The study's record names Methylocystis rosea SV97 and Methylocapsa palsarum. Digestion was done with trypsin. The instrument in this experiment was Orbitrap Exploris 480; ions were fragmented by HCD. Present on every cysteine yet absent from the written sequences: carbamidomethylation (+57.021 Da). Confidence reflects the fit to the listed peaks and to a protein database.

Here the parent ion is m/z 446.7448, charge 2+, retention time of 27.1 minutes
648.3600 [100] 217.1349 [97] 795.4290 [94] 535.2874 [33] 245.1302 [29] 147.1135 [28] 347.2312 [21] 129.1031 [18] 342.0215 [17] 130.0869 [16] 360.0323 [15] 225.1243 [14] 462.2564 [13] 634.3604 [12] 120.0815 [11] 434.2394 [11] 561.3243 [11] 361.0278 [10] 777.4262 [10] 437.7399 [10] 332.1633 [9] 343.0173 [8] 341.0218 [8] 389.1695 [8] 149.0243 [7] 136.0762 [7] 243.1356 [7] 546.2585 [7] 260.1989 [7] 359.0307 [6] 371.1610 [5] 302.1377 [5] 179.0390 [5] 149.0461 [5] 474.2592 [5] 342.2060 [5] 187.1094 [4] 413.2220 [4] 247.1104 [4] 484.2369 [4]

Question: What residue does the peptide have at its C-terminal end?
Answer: Lysine, written K.

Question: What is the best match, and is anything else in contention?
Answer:
#1 PFSVDSLK, 0.99

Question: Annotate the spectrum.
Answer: y(1) = 147.1135, y(2) = 260.1989, y(3) = 347.2312, y(4) = 462.2564, y(5) = 561.3243, y(6) = 648.3600, y(7) = 795.4290, b(2) = 245.1302, b(3) = 332.1633, b(5) = 546.2585, y(1)-H2O = 129.1031, y(1)-NH3 = 130.0869, y(7)-H2O = 777.4262, b(4)-H2O = 413.2220, a(2) = 217.1349, precursor-H2O++ = 437.7399, SV internal = 187.1094, SVD internal = 302.1377, SVDS internal = 389.1695, imm. F = 120.0815

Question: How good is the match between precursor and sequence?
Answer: The m/z calculates to 446.7424, so the error is +5.4 ppm.

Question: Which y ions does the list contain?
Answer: y1, y2, y3, y4, y5, y6 and y7.

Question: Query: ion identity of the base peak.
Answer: The peak at m/z 648.3600 is the ion y(6), which here means the last 6 residues (SVDSLK), charge 1+.

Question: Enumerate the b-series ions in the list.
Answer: b2, b3 and b5.